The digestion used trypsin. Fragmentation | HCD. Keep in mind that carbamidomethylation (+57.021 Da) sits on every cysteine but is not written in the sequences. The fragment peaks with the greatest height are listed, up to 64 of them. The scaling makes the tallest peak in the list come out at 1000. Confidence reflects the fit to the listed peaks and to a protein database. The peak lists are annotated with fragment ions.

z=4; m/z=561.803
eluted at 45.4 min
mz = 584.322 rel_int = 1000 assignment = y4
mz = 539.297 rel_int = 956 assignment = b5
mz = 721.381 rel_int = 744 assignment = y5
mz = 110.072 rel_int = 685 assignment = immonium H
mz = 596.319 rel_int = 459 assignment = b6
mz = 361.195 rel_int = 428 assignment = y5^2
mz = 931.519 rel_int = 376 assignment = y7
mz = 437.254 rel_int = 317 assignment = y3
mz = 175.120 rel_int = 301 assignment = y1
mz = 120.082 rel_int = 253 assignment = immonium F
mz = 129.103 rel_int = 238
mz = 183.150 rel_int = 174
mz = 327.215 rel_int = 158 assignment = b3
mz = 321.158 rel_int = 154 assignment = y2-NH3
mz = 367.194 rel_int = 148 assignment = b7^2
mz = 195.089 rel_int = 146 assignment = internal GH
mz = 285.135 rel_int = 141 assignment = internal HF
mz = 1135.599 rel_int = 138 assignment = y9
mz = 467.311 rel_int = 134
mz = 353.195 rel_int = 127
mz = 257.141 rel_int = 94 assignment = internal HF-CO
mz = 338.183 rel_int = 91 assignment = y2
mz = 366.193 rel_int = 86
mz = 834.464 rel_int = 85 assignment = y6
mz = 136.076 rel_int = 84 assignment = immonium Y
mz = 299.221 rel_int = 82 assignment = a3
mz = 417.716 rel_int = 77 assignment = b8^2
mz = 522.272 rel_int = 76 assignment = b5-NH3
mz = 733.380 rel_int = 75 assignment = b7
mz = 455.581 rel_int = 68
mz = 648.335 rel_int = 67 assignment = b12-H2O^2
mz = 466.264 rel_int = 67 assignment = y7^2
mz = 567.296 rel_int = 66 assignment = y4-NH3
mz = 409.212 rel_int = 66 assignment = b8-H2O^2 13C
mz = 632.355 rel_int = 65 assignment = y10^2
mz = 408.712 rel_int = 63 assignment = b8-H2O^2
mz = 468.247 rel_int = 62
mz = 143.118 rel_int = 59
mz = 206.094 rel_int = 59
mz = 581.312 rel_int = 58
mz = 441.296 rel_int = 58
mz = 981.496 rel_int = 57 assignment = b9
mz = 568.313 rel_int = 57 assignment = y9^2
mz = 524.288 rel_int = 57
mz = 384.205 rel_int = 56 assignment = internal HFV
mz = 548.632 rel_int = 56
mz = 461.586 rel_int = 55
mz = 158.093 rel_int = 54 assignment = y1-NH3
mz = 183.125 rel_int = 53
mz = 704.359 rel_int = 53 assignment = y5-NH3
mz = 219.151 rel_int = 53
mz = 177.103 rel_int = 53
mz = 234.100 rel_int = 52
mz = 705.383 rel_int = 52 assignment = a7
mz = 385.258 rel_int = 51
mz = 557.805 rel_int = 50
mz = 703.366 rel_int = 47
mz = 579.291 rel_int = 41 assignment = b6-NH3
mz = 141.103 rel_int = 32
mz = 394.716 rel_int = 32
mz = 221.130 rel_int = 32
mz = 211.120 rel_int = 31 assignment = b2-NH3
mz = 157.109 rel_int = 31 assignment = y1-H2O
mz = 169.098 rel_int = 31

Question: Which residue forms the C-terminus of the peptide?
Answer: That is arginine (R).

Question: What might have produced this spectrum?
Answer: {"RAVPDGHTFKGFPIHFVYR": "99%"}

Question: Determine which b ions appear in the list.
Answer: b3, b5, b6, b7, b8 and b9.

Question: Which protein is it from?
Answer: Centrosomal protein of 76 kDa (CEP76, Q8TAP6), residues 585 to 603.

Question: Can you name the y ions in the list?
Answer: y1, y2, y3, y4, y5, y6, y7, y9 and y10.

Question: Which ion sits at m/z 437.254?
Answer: You are looking at y3 at m/z 437.254, which corresponds to the last 3 residues (VYR), charge 1+.